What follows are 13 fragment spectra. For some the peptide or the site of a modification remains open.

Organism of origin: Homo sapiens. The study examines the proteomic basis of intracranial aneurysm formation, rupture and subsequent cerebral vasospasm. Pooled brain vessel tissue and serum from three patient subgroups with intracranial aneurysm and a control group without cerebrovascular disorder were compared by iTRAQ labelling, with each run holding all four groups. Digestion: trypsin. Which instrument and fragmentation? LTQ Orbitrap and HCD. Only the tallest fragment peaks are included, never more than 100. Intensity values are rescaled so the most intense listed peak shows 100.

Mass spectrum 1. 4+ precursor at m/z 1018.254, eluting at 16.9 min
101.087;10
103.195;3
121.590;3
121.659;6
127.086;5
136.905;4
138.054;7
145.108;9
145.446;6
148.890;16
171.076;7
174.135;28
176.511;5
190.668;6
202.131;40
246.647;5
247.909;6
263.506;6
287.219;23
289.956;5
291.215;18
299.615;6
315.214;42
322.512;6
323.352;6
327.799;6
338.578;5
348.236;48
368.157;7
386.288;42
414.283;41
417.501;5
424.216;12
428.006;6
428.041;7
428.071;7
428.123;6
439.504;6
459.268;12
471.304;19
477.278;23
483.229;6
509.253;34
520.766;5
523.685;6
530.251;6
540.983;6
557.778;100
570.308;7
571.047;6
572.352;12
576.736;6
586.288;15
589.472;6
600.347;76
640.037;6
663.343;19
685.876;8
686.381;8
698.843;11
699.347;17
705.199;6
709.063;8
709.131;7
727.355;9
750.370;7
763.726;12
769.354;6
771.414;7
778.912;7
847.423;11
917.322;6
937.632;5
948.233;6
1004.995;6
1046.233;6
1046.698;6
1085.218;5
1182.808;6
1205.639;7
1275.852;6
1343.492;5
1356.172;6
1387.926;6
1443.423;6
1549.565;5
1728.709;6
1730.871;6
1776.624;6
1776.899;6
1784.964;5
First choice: [+144.1021]-GLVGEP[+15.9949]GP[+15.9949]AGSK[+144.1021]GESGNK[+144.1021]GEP[+15.9949]GSAGP[+15.9949]QGPP[+15.9949]GPSGEEGK[+144.1021] (long shot, 35%); else anything else (likely, 65%)
Explained peaks: tag ion at 145.11, int P[+15.9949]G at 171.08, a1 at 174.14, b1 at 202.13, a2 at 287.22, y1 at 291.22, b2 at 315.21, y2 at 348.24, a3 at 386.29, b3 at 414.28, y7++ at 424.22, y3-H2O at 459.27, b4 at 471.30, y3 at 477.28, y9++ at 509.25, y10++ at 557.78, a5 at 572.35, y11++ at 586.29, b5 at 600.35, y5 at 663.34, b12++ at 685.88, b12++ 13C at 686.38, y6 at 750.37, b14++ at 778.91, y7 at 847.42

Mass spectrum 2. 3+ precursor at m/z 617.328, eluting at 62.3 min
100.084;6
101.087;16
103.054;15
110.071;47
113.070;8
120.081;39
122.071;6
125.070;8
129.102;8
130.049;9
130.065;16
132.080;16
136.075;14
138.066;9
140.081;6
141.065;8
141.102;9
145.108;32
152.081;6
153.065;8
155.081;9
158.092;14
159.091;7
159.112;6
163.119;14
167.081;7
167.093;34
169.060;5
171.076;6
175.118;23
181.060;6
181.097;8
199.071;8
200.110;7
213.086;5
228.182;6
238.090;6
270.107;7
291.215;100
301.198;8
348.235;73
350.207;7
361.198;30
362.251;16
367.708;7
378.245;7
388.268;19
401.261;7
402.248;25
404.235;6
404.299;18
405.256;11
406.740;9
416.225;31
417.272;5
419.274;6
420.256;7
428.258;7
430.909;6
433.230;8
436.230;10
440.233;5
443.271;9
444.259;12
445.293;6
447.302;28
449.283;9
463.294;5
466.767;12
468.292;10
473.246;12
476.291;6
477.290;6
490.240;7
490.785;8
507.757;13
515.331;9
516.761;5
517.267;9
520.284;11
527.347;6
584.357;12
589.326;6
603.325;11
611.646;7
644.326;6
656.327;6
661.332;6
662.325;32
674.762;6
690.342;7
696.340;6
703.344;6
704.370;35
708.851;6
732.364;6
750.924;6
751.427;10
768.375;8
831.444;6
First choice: [+144.1021]-RVSQTDNSITLEWR via the M+1 peak (near certain, 99%)
Chemical formula: C76[13C]3H129N24[15N]O26
Theoretical neutral mass: 1847.9612 Da
Protein's organism: Homo sapiens
Explained peaks: tag ion at 145.11, y1-NH3 at 158.09, immonium W at 159.09, y1 at 175.12, y2 at 361.20, b6++ at 416.23, b7++ at 473.25, y3 at 490.24, b8-H2O++ at 507.76, b8++ at 516.76, b8++ 13C at 517.27, y4 at 603.33, y5 at 704.37, b6 at 831.44

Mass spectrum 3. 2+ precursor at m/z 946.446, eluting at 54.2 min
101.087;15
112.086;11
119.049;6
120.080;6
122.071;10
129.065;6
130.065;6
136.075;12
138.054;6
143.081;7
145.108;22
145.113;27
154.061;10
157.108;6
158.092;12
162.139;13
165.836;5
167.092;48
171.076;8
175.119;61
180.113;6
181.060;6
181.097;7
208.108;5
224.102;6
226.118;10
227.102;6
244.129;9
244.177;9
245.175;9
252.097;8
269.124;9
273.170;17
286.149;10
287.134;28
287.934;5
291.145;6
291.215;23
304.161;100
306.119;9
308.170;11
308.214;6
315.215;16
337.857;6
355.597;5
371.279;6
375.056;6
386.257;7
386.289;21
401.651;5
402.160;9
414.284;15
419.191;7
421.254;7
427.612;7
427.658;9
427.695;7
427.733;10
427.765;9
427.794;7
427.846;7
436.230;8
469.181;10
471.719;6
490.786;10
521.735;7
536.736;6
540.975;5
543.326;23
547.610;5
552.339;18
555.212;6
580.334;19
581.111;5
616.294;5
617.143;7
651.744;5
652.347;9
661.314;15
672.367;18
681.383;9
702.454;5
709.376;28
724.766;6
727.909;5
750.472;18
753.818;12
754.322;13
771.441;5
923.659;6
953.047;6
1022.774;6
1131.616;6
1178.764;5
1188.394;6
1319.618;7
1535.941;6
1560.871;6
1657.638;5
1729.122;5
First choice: [+144.1021]-QLH[+57.0215]EYETELEDER (likely, 75%); else anything else (long shot, 25%)
Explained peaks: immonium R-NH3 at 112.09, immonium Y at 136.08, tag ion at 145.11, y1-H2O at 157.11, y1-NH3 at 158.09, y1 at 175.12, a1 at 245.18, b1 at 273.17, y2-H2O at 286.15, y2-NH3 at 287.13, y2 at 304.16, b2 at 386.26, y3-NH3 at 402.16, y3 at 419.19, a3 at 552.34, b3 at 580.33, b8++ at 616.29, y5 at 661.31, a4 at 681.38, b4 at 709.38, y11++ at 753.82, y11++ 13C at 754.32

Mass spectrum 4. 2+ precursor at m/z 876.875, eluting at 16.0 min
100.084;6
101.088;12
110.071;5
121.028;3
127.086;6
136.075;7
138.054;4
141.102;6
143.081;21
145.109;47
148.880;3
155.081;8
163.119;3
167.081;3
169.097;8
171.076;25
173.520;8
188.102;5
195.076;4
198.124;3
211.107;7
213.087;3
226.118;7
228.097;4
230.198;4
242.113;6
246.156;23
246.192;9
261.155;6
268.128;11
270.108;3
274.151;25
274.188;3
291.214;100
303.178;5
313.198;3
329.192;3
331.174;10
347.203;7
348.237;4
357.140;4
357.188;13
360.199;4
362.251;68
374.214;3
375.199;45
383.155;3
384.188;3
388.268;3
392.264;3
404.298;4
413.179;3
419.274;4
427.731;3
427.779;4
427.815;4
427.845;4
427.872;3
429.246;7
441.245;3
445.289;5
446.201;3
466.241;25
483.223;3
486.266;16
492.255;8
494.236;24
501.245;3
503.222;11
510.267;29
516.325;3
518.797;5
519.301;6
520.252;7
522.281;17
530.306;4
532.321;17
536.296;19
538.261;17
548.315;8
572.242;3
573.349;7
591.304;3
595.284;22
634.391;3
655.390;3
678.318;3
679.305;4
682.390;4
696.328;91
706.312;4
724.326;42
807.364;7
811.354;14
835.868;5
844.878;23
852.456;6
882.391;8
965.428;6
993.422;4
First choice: [+144.1021]-ETYGEM[+15.9949]ADC[+57.0215]C[+71.0371]AK[+144.1021] (very likely, 90%)
Chemical formula: C65[13C]6H113N17[15N]2O26S3
Theoretical neutral mass: 1751.7408 Da
Protein's organism: Homo sapiens
Explained peaks: immonium Y at 136.08, tag ion at 145.11, a1 at 246.16, b1 at 274.15, y1-NH3 at 274.19, y1 at 291.21, a2 at 347.20, b2-H2O at 357.19, y2 at 362.25, b2 at 375.20, a3 at 510.27, b3-H2O at 520.25, y3 at 536.30, b3 at 538.26, b4 at 595.28, y4-H2O at 678.32, y4-NH3 at 679.31, y4 at 696.33, b5-H2O at 706.31, b5 at 724.33, b6-CH4SO at 807.36, y5 at 811.35, prec-CH4SO++ at 844.88, y6 at 882.39, y7-CH4SO at 965.43, b8-CH4SO at 993.42

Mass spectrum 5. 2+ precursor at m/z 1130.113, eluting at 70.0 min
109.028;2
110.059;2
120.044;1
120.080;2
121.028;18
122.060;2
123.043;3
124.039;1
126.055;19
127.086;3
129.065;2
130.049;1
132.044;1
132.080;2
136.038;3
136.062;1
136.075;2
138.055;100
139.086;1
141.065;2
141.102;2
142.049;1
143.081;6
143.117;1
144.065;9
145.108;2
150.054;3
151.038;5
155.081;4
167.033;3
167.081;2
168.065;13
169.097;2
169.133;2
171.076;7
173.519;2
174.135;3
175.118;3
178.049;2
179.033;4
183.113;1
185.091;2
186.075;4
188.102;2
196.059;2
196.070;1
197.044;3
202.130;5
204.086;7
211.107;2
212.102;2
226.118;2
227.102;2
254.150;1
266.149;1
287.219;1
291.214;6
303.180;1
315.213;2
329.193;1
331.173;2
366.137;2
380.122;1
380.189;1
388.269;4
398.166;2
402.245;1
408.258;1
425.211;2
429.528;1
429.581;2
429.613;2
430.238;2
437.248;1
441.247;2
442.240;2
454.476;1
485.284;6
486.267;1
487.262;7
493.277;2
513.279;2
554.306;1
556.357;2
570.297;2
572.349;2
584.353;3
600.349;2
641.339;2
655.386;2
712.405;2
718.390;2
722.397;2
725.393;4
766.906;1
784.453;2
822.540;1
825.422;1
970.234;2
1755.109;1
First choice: [+144.1021]-GLP[+15.9949]GVAGAVGEP[+15.9949]GPLGIAGPP[+15.9949]GAR (long shot, 35%); else anything else (likely, 65%)
Explained peaks: tag ion at 145.11, a1 at 174.14, y1 at 175.12, b1 at 202.13, a2 at 287.22, y3 at 303.18, b2 at 315.21, b4 at 485.28, y5 at 513.28, a5 at 556.36, y6 at 570.30, b5 at 584.35, y7 at 641.34, b6 at 655.39, b7 at 712.41

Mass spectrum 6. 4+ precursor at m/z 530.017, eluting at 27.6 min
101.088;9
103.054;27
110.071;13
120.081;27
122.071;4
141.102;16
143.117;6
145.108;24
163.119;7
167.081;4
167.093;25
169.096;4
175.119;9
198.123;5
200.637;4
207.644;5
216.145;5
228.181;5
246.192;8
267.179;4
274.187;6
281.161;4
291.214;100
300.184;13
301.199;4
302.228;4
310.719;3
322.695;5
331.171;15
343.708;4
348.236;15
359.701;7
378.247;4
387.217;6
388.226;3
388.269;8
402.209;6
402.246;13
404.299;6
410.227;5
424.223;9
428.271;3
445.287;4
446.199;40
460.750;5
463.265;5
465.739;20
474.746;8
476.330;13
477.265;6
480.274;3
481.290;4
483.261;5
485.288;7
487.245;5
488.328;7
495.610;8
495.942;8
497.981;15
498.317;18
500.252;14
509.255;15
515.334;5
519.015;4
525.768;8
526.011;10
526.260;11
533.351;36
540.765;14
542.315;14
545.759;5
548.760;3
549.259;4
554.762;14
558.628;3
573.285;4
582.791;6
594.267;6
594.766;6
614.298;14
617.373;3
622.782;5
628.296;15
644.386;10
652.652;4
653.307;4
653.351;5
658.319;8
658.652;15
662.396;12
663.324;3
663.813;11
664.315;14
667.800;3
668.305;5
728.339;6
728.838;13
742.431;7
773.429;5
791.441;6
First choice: unknown

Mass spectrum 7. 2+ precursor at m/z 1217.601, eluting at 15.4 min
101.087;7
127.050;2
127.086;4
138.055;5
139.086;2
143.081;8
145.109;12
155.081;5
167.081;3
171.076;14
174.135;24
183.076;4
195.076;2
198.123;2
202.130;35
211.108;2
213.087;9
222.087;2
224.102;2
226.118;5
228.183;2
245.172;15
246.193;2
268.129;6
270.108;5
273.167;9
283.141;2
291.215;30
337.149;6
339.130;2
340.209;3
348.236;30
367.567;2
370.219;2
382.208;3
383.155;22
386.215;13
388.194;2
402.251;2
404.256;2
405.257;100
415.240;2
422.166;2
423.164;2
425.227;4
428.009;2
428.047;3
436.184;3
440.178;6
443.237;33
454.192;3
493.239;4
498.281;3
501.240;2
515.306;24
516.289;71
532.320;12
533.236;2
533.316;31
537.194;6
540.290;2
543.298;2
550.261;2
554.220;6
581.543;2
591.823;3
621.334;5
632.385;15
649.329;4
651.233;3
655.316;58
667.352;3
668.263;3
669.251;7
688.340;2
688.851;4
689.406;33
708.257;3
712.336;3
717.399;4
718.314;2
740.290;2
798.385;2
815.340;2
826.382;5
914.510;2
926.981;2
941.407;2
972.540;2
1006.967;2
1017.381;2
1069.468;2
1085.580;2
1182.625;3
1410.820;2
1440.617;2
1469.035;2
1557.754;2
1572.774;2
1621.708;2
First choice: [+144.1021]-GAP[+15.9949]GPDGNNGAQGPP[+15.9949]GPQGVQGGK[+144.1021] (likely, 70%); else anything else (long shot, 30%)
Explained peaks: int GP-CO at 127.09, int P[+15.9949]G-CO at 143.08, tag ion at 145.11, int GP at 155.08, int P[+15.9949]G at 171.08, a1 at 174.14, int PQ-CO at 198.12, b1 at 202.13, int PP[+15.9949] at 211.11, int PD at 213.09, int PQ at 226.12, a2 at 245.17, int P[+15.9949]GP at 268.13, int GPD at 270.11, b2 at 273.17, int QGP at 283.14, y1 at 291.22, y2 at 348.24, int PQGV at 382.21, int P[+15.9949]GPD at 383.16, b3 at 386.22, y3 at 405.26, a4 at 415.24, b4-H2O at 425.23, int P[+15.9949]GPDG at 440.18, b4 at 443.24, int PP[+15.9949]GPQ at 493.24, y4-H2O at 515.31, y4-NH3 at 516.29, y4 at 533.32, b5 at 540.29, int PP[+15.9949]GPQG at 550.26, int P[+15.9949]GPDGN at 554.22, y5 at 632.39, b6 at 655.32, y6 at 689.41, b7 at 712.34, a8 at 798.39, b8 at 826.38, y8 at 914.51

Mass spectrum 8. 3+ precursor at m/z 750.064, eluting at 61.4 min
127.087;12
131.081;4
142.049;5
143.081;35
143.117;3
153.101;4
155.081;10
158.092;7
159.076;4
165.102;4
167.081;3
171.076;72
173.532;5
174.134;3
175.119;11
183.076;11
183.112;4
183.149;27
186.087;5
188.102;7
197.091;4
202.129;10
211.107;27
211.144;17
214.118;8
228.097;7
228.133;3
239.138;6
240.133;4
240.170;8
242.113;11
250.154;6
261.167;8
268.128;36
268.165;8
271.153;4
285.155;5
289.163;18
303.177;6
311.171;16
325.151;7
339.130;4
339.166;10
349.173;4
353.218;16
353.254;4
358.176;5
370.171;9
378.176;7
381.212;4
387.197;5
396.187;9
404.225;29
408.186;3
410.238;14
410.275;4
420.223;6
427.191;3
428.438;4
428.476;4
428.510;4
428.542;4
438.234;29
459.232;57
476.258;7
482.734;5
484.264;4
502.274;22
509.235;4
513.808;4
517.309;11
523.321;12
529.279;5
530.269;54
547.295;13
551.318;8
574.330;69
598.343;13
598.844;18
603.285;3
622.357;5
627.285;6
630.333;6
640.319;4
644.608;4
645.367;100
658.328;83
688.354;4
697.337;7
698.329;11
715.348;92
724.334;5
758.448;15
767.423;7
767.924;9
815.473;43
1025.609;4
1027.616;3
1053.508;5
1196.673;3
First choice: [+144.1021]-GSP[+15.9949]GAQGPP[+15.9949]GAP[+15.9949]GPLGIAGITGAR (likely, 70%); else anything else (long shot, 30%)
Explained peaks: int GP-CO at 127.09, int TG-CO at 131.08, int P[+15.9949]G-CO at 143.08, int GP at 155.08, y1-NH3 at 158.09, int TG at 159.08, int P[+15.9949]G at 171.08, a1 at 174.13, y1 at 175.12, int PP[+15.9949]-CO at 183.11, int PL-CO at 183.15, int QG at 186.09, b1 at 202.13, int PP[+15.9949] at 211.11, int PL at 211.14, int P[+15.9949]GA at 242.11, y5-H2O++ at 250.15, a2 at 261.17, int GPP[+15.9949] at 268.13, int GPL at 268.17, b2-H2O at 271.15, b2 at 289.16, y3 at 303.18, int GPP[+15.9949]G at 325.15, int PP[+15.9949]GA at 339.17, int P[+15.9949]GAQ at 370.17, int P[+15.9949]GPL at 381.21, y4-NH3 at 387.20, int QGPP[+15.9949] at 396.19, y4 at 404.23, int P[+15.9949]GAQG at 427.19, int P[+15.9949]GPLG at 438.23, b4 at 459.23, a5 at 502.27, int PP[+15.9949]GAP[+15.9949]G at 509.24, y5 at 517.31, b5 at 530.27, int P[+15.9949]GPLGI at 551.32, y6 at 574.33, y13++ at 598.34, y13++ 13C at 598.84, a6 at 630.33, b6-H2O at 640.32, y7 at 645.37, b6 at 658.33, b7-H2O at 697.34, b7-NH3 at 698.33, b7 at 715.35, y8 at 758.45, y17++ at 767.42, y17++ 13C at 767.92, y9 at 815.47, y11 at 1025.61, b11 at 1053.51

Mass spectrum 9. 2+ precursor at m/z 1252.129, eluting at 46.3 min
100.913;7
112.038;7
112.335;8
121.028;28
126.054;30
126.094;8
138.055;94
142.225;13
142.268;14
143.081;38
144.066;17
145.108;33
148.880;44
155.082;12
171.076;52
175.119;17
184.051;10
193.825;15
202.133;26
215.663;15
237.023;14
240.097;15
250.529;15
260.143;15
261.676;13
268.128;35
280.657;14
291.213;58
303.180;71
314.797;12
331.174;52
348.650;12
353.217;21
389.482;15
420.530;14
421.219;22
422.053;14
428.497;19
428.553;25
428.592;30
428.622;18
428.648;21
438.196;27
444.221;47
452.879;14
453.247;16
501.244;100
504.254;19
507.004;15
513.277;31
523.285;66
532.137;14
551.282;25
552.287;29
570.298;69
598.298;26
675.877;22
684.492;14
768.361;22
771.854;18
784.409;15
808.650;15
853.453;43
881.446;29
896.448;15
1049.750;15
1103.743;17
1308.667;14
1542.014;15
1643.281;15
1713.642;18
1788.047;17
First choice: [+144.1021]-GEP[+15.9949]GPP[+15.9949]GLP[+15.9949]GSVGSP[+15.9949]GVP[+15.9949]GIGPP[+15.9949]GAR (long shot, 35%); else anything else (likely, 65%)
Explained peaks: tag ion at 145.11, y1 at 175.12, b1 at 202.13, int P[+15.9949]GP at 268.13, y3 at 303.18, b2 at 331.17, int P[+15.9949]GPP[+15.9949]G at 438.20, b3 at 444.22, b4 at 501.24, y5 at 513.28, int P[+15.9949]GPP[+15.9949]GL at 551.28, y6 at 570.30, b5 at 598.30, b7 at 768.36, y9 at 853.45, b8 at 881.45

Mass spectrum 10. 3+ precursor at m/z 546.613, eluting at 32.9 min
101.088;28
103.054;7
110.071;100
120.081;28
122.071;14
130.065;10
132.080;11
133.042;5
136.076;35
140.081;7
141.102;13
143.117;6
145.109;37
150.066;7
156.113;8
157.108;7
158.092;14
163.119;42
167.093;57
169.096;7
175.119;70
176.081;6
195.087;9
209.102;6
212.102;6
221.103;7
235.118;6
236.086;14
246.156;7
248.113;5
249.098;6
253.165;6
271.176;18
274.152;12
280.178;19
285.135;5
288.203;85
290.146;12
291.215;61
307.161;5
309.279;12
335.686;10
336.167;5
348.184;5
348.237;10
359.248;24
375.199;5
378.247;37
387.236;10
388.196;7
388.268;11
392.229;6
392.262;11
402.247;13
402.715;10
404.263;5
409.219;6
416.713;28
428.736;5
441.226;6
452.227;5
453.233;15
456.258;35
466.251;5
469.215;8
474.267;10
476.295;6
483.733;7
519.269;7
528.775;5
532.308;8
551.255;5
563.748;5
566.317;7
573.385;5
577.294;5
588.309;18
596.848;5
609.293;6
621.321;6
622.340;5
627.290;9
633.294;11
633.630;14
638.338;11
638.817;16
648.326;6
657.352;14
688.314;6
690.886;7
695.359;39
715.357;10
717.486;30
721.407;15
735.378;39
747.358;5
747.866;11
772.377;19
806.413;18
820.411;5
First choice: [+144.1021]-H[+57.0215]NLEHAFNVAER (likely, 70%); else anything else (long shot, 30%)
Explained peaks: immonium H at 110.07, immonium F at 120.08, tag ion at 145.11, y1-H2O at 157.11, y1-NH3 at 158.09, y1 at 175.12, b4++ at 348.18, y3 at 375.20, b5++ at 416.71, b6++ at 452.23, b2 at 453.23, y4-H2O at 456.26, y4 at 474.27, b3 at 566.32, y5 at 588.31, b4 at 695.36, y6 at 735.38, y7 at 806.41

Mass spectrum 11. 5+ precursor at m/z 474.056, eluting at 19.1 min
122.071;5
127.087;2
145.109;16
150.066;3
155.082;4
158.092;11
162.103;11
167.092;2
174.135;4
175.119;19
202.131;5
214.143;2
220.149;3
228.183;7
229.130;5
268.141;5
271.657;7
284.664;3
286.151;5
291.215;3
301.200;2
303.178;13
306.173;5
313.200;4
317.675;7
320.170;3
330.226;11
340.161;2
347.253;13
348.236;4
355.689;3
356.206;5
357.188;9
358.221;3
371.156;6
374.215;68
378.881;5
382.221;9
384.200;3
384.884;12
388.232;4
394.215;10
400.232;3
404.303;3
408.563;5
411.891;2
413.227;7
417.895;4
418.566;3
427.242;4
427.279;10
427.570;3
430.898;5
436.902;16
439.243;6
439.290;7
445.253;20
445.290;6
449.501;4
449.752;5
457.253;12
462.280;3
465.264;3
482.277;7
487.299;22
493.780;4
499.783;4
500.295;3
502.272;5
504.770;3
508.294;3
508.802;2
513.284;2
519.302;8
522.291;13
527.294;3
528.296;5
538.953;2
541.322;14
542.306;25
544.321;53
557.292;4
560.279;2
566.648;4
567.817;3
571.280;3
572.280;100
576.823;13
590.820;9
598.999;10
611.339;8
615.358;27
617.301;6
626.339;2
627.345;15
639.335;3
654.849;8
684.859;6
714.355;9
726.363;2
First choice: [+144.1021]-GPTGDPGK[+144.1021]N[+0.9840]GDK[+144.1021]GHAGLAGAR (near certain, 98%)
Chemical formula: C91[13C]9H164N31[15N]3O32
Theoretical neutral mass: 2365.2464 Da
Protein's organism: Homo sapiens
Explained peaks: int PG-CO at 127.09, tag ion at 145.11, int PG at 155.08, y1-NH3 at 158.09, a1 at 174.14, y1 at 175.12, b1 at 202.13, y2-NH3 at 229.13, y3-NH3 at 286.15, y3 at 303.18, int GK[+144.1021] at 330.23, y4-H2O at 356.21, y4-NH3 at 357.19, int PTGD at 371.16, y4 at 374.22, b3-H2O at 382.22, int K[+144.1021]N[+0.9840] at 388.23, b3 at 400.23, y12+++ at 418.57, int PGK[+144.1021] at 427.28, b4-H2O at 439.24, int GK[+144.1021]N[+0.9840] at 445.25, b4 at 457.25, y5 at 487.30, b8++ at 499.78, int GK[+144.1021]N[+0.9840]G at 502.27, y6-NH3 at 527.29, b13+++ at 538.95, y10++ at 541.32, int DPGK[+144.1021] at 542.31, y6 at 544.32, b9++ at 557.29, int K[+144.1021]N[+0.9840]GD at 560.28, y15+++ at 566.65, b5 at 572.28, y16+++ at 599.00, y7 at 615.36, y12++ at 627.35, y13++ at 684.86, int PGK[+144.1021]N[+0.9840]GD at 714.36

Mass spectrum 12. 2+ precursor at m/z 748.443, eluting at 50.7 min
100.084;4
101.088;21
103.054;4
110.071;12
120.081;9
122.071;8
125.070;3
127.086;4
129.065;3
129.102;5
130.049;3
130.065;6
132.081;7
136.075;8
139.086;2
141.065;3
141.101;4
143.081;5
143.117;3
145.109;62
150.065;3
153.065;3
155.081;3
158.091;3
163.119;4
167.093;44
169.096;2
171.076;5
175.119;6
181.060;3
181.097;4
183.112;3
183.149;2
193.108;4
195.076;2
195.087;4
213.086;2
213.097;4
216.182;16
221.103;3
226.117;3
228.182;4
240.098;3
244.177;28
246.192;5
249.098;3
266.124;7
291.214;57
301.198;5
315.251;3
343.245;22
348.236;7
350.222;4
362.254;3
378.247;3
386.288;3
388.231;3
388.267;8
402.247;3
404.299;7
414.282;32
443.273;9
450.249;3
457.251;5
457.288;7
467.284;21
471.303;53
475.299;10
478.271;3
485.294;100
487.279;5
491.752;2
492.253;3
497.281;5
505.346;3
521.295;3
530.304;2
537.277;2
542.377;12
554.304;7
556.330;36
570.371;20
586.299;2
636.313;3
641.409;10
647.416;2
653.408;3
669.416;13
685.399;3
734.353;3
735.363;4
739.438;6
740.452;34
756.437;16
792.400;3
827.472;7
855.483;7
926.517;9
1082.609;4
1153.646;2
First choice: none found

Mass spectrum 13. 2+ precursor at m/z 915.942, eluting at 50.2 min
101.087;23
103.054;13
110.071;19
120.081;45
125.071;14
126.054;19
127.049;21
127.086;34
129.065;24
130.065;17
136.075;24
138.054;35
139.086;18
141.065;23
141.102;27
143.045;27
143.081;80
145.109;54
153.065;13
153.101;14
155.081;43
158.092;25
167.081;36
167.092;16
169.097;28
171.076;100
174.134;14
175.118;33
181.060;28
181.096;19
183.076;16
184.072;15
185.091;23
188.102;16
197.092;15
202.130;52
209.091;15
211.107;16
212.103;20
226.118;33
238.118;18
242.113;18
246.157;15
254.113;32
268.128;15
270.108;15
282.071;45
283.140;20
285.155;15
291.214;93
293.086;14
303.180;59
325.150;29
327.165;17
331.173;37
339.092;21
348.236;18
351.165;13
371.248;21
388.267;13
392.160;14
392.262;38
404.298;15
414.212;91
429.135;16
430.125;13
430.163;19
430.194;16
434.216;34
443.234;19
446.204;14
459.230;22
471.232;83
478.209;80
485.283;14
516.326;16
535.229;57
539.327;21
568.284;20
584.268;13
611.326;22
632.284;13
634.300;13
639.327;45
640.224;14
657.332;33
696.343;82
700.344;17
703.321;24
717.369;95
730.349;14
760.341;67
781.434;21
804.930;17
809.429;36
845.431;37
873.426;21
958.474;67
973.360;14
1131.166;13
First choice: [+144.1021]-GEM[+15.9949]GPAGIP[+15.9949]GAP[+15.9949]GLMGAR (toss-up, 40%); else anything else (toss-up, 60%)
Explained peaks: tag ion at 145.11, y1-NH3 at 158.09, a1 at 174.13, y1 at 175.12, b1 at 202.13, int GPA at 226.12, int P[+15.9949]GA at 242.11, y2 at 246.16, int GPAG at 283.14, y3 at 303.18, b2 at 331.17, b3-CH4SO at 414.21, y4 at 434.22, y10-NH3++ at 471.23, b3 at 478.21, b4 at 535.23, b5-CH4SO at 568.28, b5 at 632.28, b6-CH4SO at 639.33, b7-CH4SO at 696.34, y7-NH3 at 700.34, b6 at 703.32, y7 at 717.37, b7 at 760.34, b8-CH4SO at 809.43, y9 at 845.43, b8 at 873.43, y10 at 958.47